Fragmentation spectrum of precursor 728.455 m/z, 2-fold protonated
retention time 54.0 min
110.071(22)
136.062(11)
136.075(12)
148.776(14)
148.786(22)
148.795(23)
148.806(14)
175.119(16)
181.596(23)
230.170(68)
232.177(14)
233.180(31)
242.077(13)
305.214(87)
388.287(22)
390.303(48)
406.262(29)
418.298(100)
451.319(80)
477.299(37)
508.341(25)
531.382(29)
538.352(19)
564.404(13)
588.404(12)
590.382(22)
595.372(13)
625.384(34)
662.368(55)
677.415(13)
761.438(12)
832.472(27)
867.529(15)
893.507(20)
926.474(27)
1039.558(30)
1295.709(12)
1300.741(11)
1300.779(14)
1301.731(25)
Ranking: {"(+304.21)-TAISTNIK(+304.21)": "firm"}
Formula: C52[13C]14H116N12[15N]4O19; Monoisotopic mass: 1454.8954 Da; Bonds covered: 6 of 7; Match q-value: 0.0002; Precursor neutral mass: 1454.895 Da
Fragment assignments:
305.214,tag ion
406.262,b1
451.319,y1
477.299,b2
564.404,y2
590.382,b3
677.415,b4

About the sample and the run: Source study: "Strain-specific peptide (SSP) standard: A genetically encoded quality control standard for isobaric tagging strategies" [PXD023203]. The analysed material came from Mus musculus. The sample: material: liver; mixed channels: liver from 8 mouse strains (129S1/SvImJ, A/J, C57BL/6J, CAST/EiJ, NOD/ShiLtJ, NZO/HlLtJ, PWK/PhJ, WSB/EiJ). Proteins were digested with trypsin. MS instrument: Orbitrap Eclipse | fragmentation: HCD.